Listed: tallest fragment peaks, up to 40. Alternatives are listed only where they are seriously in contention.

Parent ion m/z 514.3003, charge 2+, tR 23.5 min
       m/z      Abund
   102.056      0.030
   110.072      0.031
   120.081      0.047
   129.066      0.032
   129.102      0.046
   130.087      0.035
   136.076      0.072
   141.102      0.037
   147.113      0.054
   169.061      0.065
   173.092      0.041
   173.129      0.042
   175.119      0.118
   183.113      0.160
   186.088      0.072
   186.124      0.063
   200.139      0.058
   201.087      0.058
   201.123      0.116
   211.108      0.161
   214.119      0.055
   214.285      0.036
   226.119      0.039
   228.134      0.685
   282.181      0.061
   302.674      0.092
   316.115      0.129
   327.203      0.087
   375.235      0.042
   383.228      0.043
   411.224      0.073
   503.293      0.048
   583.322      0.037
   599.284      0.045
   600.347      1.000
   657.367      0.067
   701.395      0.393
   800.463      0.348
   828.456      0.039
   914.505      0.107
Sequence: LNVTPQTVR
Confidence: 99%
Modifications: none; Elemental formula: C44H78N14O14; Theoretical neutral mass: 1026.5822 Da; Precursor mass error: +3.7 ppm; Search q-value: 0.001; Precursor neutral mass: 1026.586 Da; Order not fixed by the main ion series: T7-V8
Annotated peaks: 175.12 (y1), 375.24 (y3), 503.29 (y4), 600.35 (y5), 701.40 (y6), 800.46 (y7), 914.51 (y8), 228.13 (b2), 327.20 (b3), 583.32 (y5-NH3), 211.11 (b2-NH3), 411.22 (b4-NH3), 200.14 (a2), 173.13 (int(VT-CO)), 183.11 (int(VT-H2O)), 186.12 (int(NV-CO)), 201.12 (int(VT)), 214.12 (int(NV)), 226.12 (int(PQ))

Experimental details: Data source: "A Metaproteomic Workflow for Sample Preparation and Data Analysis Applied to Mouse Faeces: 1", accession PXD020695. The sample: organism: mouse gut metagenome; material: faeces. The proteins were cleaved with trypsin. Acquisition details: instrument Q Exactive HF, fragmentation HCD.